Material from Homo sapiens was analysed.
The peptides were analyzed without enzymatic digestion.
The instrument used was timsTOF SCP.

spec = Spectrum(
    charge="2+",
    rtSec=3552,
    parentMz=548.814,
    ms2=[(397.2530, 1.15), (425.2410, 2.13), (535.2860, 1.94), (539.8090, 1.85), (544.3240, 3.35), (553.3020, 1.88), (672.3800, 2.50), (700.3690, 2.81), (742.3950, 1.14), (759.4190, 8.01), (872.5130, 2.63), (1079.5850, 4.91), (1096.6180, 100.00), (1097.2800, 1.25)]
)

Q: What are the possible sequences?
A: (-17.03)-QLLSQFLKH (confidence 99%)

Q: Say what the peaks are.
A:
397.2530: y3
425.2410: b4
535.2860: b5-H2O
539.8090: parent-H2O^2
544.3240: y4
553.3020: b5
672.3800: y5
700.3690: b6
742.3950: y6-NH3
759.4190: y6
872.5130: y7
1096.6180: parent

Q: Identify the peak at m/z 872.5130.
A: The ion observed at m/z 872.5130 is y7. It represents the last 7 residues (LSQFLKH), charge 1+.

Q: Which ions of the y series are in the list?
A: y3, y4, y5, y6 and y7.

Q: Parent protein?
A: Adhesion G-protein coupled receptor G1 (ADGRG1, Q9Y653), residues 184 to 192.

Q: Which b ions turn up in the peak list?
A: b4, b5 and b6.